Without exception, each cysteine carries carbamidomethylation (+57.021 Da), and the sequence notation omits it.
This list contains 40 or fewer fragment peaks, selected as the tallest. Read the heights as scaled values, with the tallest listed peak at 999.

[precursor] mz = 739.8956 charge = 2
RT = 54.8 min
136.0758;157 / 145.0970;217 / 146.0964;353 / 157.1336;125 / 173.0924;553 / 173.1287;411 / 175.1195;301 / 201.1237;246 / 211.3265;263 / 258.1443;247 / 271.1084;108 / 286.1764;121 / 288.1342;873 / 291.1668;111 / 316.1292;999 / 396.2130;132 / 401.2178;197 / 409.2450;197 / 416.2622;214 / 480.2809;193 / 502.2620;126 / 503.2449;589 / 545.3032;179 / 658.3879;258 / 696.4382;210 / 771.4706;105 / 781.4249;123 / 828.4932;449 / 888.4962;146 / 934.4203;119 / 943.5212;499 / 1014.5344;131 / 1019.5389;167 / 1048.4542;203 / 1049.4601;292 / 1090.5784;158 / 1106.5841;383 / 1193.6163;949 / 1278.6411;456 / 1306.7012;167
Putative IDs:
#1 TAISYDGLIEGLAR | high
Monoisotopic mass: 1477.7777 Da
Precursor mass error: -0.7 ppm
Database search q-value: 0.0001
From protein: Esterase (sll0644, P72953)
Location: 225-238
Precursor neutral mass: 1477.777 Da
What each peak is:
  175.12 y1
  416.26 y4
  545.30 y5
  658.39 y6
  771.47 y7
  828.49 y8
  943.52 y9
  1106.58 y10
  1193.62 y11
  1306.70 y12
  173.09 b2
  286.18 b3
  145.10 a2
  136.08 immonium Y

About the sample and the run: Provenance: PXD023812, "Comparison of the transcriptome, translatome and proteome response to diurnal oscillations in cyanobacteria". The sample derives from Synechocystis sp. PCC 6803 substr. GT-I. The sample: strain: PCC 6803 substrain GT-I; material: cells; medium: BG-11; setting: turbidostat photobioreactor, artificial day-night light regime, 7% CO2. Proteolysis was carried out with trypsin. Instrument = Q Exactive HF; fragmentation = HCD.